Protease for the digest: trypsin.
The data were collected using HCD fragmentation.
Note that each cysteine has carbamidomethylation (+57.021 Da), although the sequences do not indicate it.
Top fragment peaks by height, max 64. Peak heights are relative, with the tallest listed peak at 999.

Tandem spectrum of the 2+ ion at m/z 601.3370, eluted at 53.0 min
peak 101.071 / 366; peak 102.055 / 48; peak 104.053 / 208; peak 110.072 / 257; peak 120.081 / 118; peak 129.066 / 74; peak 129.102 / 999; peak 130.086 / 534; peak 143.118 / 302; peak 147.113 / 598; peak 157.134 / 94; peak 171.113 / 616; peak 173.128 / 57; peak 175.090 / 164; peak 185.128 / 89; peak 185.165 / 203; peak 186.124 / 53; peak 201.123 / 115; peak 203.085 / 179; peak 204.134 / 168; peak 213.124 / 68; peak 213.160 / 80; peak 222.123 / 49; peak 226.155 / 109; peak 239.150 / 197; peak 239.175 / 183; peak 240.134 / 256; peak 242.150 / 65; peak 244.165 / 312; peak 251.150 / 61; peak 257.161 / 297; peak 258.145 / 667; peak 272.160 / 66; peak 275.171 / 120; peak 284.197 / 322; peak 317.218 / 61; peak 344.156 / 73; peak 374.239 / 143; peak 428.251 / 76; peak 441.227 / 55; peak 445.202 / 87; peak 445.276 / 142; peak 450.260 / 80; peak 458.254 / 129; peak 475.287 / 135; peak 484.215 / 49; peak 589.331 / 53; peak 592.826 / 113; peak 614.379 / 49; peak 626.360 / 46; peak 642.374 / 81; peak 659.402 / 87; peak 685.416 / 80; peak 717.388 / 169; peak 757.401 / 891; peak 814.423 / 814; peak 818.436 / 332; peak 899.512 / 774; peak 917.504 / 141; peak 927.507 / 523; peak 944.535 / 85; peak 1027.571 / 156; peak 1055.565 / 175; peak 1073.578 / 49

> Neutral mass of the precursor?
1200.659 Da. Working: subtract the proton mass 1.00728 from the m/z, then multiply by 2.

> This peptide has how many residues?
Length: 11 residues.

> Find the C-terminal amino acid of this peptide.
That is lysine (K).

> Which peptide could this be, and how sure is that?
MAVRLADGLQK
Confidence: probable, 90%
Alternatives: none found

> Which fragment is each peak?
immonium Q 101.071; immonium M 104.053; y1-H2O 129.102; y1-NH3 130.086; y1 147.113; a2 175.090; b2 203.085; y2-H2O 257.161; y2-NH3 258.145; y2 275.171; y4-NH3 428.251; b4-NH3 441.227; y4 445.276; b4 458.254; p-NH3++ 592.826; a6 614.379; b6 642.374; b7 757.401; b8 814.423; a9 899.512; b9 927.507; a10 1027.571; b10 1055.565
Another precursor seems to contribute: VAIVTGANTGIGK, charge 2, m/z 600.85; its peaks: b2 171.113; y2 204.134; b3 284.197; y3 317.218; y4 374.239; y5 475.287; y6 589.331; y8 717.388; y9 818.436; y10 917.504